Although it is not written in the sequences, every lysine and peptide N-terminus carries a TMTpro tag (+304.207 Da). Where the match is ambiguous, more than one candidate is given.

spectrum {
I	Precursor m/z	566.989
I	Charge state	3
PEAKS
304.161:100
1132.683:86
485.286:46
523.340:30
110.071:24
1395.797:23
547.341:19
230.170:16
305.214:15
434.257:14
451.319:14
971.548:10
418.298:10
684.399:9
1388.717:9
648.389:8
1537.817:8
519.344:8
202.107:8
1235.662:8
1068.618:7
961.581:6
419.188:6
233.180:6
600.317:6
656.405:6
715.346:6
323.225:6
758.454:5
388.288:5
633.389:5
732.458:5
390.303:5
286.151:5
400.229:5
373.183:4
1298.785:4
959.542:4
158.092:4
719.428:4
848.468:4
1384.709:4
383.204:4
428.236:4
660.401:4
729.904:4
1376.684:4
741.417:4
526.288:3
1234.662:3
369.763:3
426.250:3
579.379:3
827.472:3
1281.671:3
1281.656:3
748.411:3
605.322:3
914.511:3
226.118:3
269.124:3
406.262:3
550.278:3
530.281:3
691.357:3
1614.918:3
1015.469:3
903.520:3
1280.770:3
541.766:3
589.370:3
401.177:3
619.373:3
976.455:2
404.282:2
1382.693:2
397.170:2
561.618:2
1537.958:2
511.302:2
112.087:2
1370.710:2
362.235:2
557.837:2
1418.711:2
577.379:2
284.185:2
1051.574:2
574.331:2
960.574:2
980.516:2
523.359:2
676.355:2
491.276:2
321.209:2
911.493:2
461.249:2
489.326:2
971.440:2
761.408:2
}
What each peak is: y2 (304.161) | b7 (1395.797) | whole tag (305.214) | b1 (418.298) | b3 (648.389) | b2 (519.344) | y3 (419.188) | internal-AEK (633.389) | a1 (390.303) | y2-H2O (286.151) | y1-NH3 (158.092) | b4 (719.428) | b5 (848.468) | y6²⁺ (526.288) | y4²⁺ (426.250) | y8 (1281.656) | internal-AEKN(+0.98) (748.411) | b6 (1280.770) | y3-H2O (401.177) | imm. R-NH3 (112.087) | y6 (1051.574)
Putative peptide: ITEAEKN(+0.98)ER (confidence 0.99)
PTMs: deamidation on N7
Formula: C60[13C]14H125N15[15N]4O25
Share of listed intensity explained: 30%
Organism: Mus musculus
Observed mass: 1697.945 Da

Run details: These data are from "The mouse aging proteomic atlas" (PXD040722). The sample comes from Mus musculus. Sample conditions: strain: C57BL/6J; genotype: wild type; mixed in run: ages 6, 15, 24 and 30 months. Digestion: trypsin. MS used: Orbitrap Fusion Lumos.